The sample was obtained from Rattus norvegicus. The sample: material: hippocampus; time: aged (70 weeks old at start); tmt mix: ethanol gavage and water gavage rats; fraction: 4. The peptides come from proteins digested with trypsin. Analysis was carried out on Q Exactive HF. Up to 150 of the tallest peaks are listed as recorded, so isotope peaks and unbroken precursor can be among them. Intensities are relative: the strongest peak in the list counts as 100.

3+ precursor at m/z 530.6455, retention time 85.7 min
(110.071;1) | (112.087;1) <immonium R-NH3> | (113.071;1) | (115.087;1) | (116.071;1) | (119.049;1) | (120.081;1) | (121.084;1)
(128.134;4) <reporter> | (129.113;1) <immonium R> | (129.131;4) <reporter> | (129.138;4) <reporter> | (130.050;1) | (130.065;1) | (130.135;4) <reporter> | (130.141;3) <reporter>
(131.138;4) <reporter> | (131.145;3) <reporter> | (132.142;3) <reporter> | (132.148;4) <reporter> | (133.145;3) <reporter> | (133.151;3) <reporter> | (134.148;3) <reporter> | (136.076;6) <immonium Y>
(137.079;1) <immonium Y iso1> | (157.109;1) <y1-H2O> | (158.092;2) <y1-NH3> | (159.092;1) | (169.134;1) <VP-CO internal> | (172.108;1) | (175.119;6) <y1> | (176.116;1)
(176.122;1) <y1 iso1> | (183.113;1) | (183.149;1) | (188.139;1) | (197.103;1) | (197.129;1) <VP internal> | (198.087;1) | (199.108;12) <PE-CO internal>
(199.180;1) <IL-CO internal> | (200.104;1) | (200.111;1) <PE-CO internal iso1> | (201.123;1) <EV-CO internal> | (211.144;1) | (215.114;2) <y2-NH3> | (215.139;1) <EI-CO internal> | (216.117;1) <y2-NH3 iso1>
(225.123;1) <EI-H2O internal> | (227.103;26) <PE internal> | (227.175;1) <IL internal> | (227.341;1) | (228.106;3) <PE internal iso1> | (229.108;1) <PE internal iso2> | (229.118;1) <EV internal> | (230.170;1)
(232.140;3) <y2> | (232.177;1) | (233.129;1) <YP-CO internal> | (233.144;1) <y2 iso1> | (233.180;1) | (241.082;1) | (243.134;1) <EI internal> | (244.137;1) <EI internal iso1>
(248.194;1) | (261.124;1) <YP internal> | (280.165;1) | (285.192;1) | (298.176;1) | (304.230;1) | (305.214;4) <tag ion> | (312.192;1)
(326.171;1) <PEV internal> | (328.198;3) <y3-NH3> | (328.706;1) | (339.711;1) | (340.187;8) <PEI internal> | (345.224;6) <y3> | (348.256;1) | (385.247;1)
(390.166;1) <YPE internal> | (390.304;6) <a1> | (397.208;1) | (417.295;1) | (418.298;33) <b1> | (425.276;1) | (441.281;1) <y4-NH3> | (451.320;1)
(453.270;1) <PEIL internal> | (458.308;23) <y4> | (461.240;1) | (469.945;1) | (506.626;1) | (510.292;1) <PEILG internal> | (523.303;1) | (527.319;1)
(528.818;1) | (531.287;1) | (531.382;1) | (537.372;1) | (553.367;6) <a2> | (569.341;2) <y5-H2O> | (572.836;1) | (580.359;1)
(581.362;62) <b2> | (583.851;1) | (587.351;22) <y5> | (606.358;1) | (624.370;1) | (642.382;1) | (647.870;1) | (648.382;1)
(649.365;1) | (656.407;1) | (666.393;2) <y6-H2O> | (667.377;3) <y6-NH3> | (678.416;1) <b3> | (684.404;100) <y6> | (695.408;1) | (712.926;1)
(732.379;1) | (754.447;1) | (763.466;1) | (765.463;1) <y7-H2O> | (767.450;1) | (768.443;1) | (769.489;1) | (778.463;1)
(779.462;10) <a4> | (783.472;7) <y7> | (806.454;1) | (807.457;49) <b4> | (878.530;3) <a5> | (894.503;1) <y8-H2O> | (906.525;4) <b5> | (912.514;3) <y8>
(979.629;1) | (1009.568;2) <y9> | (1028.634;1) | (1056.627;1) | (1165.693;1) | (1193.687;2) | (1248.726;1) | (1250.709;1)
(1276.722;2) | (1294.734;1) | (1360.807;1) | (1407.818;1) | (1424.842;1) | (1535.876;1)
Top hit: (+304.21)-LYPEVPEILGR
Estimated probability: 0.99
Mods: a TMTpro tag on the N-terminus; Chemical formula: C68[13C]7H121N15[15N]2O20; Theoretical neutral mass: 1588.9149 Da; Error: -0.2 ppm; Explained intensity: 92%; Bonds covered: 10 of 10; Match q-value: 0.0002; Source protein: Magnesium-dependent phosphatase 1 (Mdp1, D4A4U3); Position in protein: 47-57; Taxon: Rattus norvegicus
Looks chimeric with: (+304.21)-RPIAQWHTLQVEEEVDAMLAVK(+304.21) [z=6] - y1 (451.320); b6 (1056.627); b7 (1193.687); b8 (1294.734); b9 (1407.818); b10 (1535.876)